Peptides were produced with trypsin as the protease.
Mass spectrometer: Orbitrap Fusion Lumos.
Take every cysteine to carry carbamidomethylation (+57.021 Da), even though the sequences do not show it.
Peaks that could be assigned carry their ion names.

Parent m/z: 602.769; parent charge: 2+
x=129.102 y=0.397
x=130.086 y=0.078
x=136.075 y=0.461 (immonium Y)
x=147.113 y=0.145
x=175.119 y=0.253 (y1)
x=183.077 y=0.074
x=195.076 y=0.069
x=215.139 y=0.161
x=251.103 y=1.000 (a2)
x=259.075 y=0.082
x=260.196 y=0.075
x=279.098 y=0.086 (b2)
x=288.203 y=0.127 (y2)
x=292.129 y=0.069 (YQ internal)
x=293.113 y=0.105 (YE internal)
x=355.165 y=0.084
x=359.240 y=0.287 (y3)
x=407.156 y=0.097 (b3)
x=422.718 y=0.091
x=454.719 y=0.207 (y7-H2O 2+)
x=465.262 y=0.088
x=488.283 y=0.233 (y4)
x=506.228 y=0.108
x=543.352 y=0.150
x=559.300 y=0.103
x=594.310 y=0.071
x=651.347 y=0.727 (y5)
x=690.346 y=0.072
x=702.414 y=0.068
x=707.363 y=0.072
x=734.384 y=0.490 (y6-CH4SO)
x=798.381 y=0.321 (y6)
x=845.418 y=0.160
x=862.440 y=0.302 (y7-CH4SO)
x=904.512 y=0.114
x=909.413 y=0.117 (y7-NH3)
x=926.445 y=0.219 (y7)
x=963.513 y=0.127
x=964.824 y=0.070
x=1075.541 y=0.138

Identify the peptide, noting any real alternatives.
DYQM(+15.99)YEAIR
Reliability: 99%

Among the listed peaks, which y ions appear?
y1, y2, y3, y4, y5, y6 and y7.

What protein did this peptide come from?
Aromatic amino acid hydroxylase (Fjoh_1902, A5FIM7), residues 165 to 173.

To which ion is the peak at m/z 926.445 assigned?
The ion observed at m/z 926.445 is y7. It represents the last 7 residues (QMYEAIR), charge 1+.